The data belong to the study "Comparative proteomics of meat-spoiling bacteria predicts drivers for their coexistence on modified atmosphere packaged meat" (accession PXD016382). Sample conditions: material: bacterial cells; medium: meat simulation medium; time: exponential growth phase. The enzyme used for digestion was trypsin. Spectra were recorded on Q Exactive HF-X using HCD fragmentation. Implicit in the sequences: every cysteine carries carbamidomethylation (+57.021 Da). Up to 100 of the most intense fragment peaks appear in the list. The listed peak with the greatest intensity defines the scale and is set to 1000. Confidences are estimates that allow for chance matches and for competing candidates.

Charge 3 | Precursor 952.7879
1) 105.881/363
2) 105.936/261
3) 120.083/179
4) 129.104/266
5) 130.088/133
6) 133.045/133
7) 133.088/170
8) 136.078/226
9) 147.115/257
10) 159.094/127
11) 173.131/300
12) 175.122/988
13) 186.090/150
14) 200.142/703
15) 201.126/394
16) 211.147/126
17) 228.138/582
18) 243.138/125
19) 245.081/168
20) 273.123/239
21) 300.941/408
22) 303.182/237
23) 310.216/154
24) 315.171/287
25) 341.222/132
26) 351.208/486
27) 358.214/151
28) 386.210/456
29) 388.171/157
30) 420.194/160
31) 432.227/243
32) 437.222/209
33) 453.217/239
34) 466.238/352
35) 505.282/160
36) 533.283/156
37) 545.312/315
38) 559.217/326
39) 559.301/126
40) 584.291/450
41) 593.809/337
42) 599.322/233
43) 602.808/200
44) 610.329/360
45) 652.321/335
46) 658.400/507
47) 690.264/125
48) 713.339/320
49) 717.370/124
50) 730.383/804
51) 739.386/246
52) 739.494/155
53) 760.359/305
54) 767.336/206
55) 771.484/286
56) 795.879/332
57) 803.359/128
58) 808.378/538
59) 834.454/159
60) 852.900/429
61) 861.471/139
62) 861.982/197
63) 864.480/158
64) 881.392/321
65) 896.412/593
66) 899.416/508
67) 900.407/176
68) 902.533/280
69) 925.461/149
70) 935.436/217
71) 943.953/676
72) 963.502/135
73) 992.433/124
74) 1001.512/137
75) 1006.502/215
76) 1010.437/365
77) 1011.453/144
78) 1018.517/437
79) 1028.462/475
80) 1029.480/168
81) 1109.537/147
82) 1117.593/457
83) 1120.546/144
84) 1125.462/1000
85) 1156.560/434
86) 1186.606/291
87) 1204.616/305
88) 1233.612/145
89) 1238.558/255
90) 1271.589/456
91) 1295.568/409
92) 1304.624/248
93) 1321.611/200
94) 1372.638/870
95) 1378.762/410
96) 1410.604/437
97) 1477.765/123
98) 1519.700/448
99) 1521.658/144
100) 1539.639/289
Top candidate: NLCEKYPIVSIEDGLDENDWDGFK (confident)
Modifications: only the fixed ones
Precursor mass error: +16.1 ppm
Backbone bonds with an ion: 18 of 23
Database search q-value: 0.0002
Source protein: Enolase (eno, A0A1D2K5L8)
Protein's organism: Brochothrix thermosphacta
Identified fragments:
120.083 imm F
129.104 y1-H2O
130.088 y1-NH3
133.045 imm C(cam)
136.078 imm Y
147.115 y1
159.094 imm W
200.142 a2
228.138 b2
310.216 int(PIV)
351.208 y3
388.171 b3
453.217 b7(2+)
466.238 y4
559.301 b9(2+)
593.809 b10-H2O(2+)
602.808 b10(2+)
652.321 y5
808.378 b6
881.392 y7
992.433 y8-H2O
1010.437 y8
1018.517 b8
1117.593 b9
1125.462 y9
1186.606 b10-H2O
1204.616 b10
1238.558 y10
1295.568 y11
1410.604 y12
1539.639 y13